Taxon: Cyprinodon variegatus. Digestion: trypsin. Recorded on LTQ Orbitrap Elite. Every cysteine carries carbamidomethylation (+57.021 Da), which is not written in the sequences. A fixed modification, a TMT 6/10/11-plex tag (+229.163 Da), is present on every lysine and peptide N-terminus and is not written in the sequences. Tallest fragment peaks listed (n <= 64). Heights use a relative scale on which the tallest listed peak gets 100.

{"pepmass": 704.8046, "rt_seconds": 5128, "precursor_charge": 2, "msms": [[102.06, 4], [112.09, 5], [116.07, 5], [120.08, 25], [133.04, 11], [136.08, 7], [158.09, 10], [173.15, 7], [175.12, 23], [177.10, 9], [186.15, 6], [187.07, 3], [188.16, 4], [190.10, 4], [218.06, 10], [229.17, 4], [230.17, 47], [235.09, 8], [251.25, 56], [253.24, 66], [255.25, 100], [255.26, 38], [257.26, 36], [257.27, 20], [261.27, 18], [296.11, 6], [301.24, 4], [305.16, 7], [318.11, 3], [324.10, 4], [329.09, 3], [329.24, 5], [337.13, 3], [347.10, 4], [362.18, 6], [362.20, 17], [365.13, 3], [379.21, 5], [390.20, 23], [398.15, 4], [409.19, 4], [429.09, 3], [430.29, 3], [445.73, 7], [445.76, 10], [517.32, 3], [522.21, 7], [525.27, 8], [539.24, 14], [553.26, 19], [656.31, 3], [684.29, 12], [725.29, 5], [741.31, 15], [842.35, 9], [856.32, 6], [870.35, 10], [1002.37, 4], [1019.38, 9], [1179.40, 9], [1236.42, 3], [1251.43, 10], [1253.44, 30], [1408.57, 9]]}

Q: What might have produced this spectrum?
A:
1. CYMGECGFR (high)

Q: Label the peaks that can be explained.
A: 102.06 E immonium | 112.09 R-NH3 immonium | 120.08 F immonium | 133.04 C(cam) immonium | 136.08 Y immonium | 158.09 y1-NH3 | 175.12 y1 | 230.17 intact tag | 305.16 y2-NH3 | 318.11 internal-MGE | 329.09 internal-GEC-H2O | 347.10 internal-GEC | 362.18 y3-NH3 | 362.20 a1 | 365.13 internal-CGF | 379.21 y3 | 390.20 b1 | 522.21 y4-NH3 | 525.27 a2 | 539.24 y4 | 553.26 b2 | 656.31 a3 | 1002.37 y8-NH3

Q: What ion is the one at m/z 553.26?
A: At m/z 553.26 the ion is b2, which denotes the first 2 residues (CY), charge 1+.

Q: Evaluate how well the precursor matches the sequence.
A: Calculation gives m/z 704.8041, hence an error of +0.7 ppm.

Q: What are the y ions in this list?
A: y1, y3 and y4.